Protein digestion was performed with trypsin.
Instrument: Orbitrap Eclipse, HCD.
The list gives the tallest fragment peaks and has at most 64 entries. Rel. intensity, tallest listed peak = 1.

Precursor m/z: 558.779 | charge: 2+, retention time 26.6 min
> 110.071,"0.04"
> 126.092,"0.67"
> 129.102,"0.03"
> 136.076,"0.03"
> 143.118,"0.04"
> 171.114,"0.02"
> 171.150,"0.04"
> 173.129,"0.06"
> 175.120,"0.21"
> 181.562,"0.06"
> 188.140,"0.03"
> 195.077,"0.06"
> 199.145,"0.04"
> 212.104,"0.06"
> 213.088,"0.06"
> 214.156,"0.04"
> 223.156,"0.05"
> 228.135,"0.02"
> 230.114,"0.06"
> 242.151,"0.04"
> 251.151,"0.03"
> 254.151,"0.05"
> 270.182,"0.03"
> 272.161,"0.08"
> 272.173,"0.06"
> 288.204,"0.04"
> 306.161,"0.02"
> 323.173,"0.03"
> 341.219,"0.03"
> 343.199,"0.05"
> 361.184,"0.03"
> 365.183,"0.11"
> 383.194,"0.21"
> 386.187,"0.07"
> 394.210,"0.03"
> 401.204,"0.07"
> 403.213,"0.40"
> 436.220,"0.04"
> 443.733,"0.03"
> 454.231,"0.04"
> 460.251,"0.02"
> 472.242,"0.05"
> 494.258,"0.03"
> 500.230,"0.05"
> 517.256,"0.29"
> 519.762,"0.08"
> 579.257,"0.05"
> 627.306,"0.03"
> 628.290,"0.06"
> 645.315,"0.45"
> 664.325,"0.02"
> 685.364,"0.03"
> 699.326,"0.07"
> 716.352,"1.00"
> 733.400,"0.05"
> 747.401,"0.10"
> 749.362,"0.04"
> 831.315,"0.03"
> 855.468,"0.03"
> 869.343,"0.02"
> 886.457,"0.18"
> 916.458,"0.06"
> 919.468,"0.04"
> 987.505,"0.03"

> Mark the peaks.
175.120 [y1 +R] | 306.161 [y2 +M] | 403.213 [y3 +P] | 517.256 [y4 +N] | 645.315 [y5 +Q] | 716.352 [y6 +A] | 886.457 [y7 +K(+42.01)] | 443.733 [y7(2+)] | 987.505 [y8 +T] | 494.258 [y8(2+)] | 401.204 [b3 +(+42.01)-STK(+42.01)] | 472.242 [b4 +A] | 386.187 [y3-17] | 500.230 [y4-17] | 628.290 [y5-17] | 699.326 [y6-17] | 213.088 [b2-18] | 383.194 [b3-18] | 454.231 [b4-18] | 212.104 [internal NP] | 214.156 [internal K(+42.01)A-28] | 242.151 [internal K(+42.01)A] | 254.151 [internal TK(+42.01)-18] | 272.161 [internal TK(+42.01)] | 343.199 [internal TK(+42.01)A] | 126.092 [K(ac)-17 immonium] | 143.118 [K(ac) immonium]

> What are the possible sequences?
(+42.01)-STK(+42.01)AQNPMR (99%)